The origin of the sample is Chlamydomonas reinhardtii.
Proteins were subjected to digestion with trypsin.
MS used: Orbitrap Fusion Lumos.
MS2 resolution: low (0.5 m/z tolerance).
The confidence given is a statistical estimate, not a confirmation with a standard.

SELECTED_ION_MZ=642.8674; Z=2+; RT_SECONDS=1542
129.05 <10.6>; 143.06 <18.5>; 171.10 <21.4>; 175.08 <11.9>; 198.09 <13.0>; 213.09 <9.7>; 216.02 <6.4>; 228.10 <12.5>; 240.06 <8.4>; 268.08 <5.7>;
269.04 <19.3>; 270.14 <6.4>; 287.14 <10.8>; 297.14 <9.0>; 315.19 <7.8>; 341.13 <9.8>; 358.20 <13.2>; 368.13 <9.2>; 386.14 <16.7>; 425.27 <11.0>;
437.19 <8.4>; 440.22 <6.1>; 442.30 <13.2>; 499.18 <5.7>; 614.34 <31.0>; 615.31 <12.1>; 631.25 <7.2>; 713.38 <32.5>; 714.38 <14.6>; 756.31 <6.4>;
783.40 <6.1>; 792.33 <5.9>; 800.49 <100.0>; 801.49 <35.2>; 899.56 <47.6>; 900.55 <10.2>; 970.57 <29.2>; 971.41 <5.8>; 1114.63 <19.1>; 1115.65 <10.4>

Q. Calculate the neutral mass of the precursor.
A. Applying (m/z − 1.00728) × 2 yields 1283.720 Da.

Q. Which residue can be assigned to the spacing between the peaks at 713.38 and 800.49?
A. For a gap of 87.11, the match is serine (S), with residue mass 87.03.

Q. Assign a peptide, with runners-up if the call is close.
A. VAGSAVSVATPVAR
Assignment confidence: 99%

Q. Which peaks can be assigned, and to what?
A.
mz,ion
143.06,a2
171.10,b2
175.08,y1
228.10,b3
287.14,a4
297.14,b4-H2O
315.19,b4
358.20,a5
368.13,b5-H2O
386.14,b5
425.27,y4-NH3
442.30,y4
614.34,y6
615.31,y6 13C
713.38,y7
714.38,y7 13C
783.40,y8-NH3
800.49,y8
801.49,y8 13C
899.56,y9
900.55,y9 13C
970.57,y10
971.41,y10 13C
1114.63,y12
1115.65,y12 13C

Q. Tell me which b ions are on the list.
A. b2, b3, b4 and b5.

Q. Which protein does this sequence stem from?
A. Calcium sensing receptor (CaS, Q75T33), residues 161 to 174 (not unique: other genes encoding it, 1).

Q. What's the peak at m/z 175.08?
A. The ion at m/z 175.08 is y1, corresponding to the last residue (R), charge 1+.

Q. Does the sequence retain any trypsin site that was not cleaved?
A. No missed sites.